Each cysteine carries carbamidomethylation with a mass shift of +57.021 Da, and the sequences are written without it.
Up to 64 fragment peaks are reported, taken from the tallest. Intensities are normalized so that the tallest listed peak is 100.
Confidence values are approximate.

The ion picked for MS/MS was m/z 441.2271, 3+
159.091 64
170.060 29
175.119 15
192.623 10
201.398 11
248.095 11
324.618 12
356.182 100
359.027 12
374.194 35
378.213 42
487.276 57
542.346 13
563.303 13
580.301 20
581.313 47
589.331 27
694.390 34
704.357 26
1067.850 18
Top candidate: HVHIMDGGTQVK (90%)
Formula: C56H92N18O17S; Calculated mass: 1320.6609 Da; Precursor mass error: -1.0 ppm; Share of listed intensity explained: 41%; Bond coverage: 4 of 11; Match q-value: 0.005; Protein match: Extracellular serine/threonine protein kinase CeFam20 (famk-1, Q9XTW2); Organism: Caenorhabditis elegans; Observed mass: 1320.659 Da; Stretches of unproven order: H1-H3, G7-K12
Peak assignments: 356.18 [b3-H2O], 374.19 [b3], 487.28 [b4], 589.33 [y6], 704.36 [y7]

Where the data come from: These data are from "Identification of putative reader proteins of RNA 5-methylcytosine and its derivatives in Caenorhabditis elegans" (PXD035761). Sample: Caenorhabditis elegans. Sample details: material: whole worm lysate, RNA bait pulldown; time: gravid adult; medium: NGM plates with E. coli HB101. Protease: trypsin. Instrument | Q Exactive. Peaks come from MaxQuant's processed lists, in which most multiply charged fragments are given as 1+.